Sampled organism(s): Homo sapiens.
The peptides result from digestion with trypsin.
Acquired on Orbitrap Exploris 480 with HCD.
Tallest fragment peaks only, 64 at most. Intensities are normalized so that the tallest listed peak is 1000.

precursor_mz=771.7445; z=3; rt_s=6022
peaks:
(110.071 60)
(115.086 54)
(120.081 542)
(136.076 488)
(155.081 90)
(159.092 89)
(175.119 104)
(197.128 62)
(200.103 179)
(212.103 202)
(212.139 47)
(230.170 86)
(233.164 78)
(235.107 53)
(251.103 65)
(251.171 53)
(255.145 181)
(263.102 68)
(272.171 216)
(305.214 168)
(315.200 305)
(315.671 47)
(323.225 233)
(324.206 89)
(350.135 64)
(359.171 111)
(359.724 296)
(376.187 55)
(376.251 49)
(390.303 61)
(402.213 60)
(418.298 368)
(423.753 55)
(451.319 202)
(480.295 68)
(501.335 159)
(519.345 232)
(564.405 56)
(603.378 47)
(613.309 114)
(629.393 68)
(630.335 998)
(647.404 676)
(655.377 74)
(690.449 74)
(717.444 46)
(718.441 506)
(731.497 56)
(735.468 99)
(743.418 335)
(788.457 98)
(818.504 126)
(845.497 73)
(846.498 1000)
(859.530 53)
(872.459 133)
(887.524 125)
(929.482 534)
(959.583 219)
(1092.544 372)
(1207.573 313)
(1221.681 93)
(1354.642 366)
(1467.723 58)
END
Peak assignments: imm F at 120.08 | imm Y at 136.08 | y1 at 175.12 | internal QA at 200.10 | internal PN at 212.10 | internal FD-28 at 235.11 | y2-17 at 255.15 | internal FD at 263.10 | y2 at 272.17 | whole tag at 305.21 | y5^2 at 315.67 | internal YGE at 350.14 | internal PNF at 359.17 | internal IFD at 376.19 | a1 at 390.30 | y3-17 at 402.21 | b1 at 418.30 | b2-18 at 501.34 | b2 at 519.35 | y5-17 at 613.31 | b3-18 at 629.39 | y5 at 630.34 | b3 at 647.40 | a4 at 690.45 | b4 at 718.44 | y6 at 743.42 | a5 at 818.50 | b5 at 846.50 | y7 at 872.46 | y8 at 929.48 | b6 at 959.58 | y9 at 1092.54 | y10 at 1207.57 | b8 at 1221.68 | y11 at 1354.64 | y12 at 1467.72
Call: [TMTpro]-LTQAQIFDYGEIPNFPR
Conf.: secure, 99%
Lower-ranked matches: -
Formula: C101[13C]7H162N24[15N]2O30
Error: -0.4 ppm
Matched intensity: 78%
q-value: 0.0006
Protein match: Purine nucleoside phosphorylase (PNP, P00491)
Protein positions: 42-58
Species: Homo sapiens
Measured neutral mass: 2312.212 Da